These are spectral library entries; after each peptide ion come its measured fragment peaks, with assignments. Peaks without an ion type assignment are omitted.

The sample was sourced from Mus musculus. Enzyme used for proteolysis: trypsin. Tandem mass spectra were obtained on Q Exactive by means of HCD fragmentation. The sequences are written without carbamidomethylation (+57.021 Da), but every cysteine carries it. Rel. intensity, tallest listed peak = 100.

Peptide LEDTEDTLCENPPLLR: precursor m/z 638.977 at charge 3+
133.043	15	C(cam) immonium
175.120	29	y1
215.140	18	a2
243.134	12	b2
298.204	19	y5^2
498.341	30	y4
595.395	100	y5
709.437	29	y6
804.328	14	b7
838.484	20	y7
998.513	24	y8
Certainty: 0.99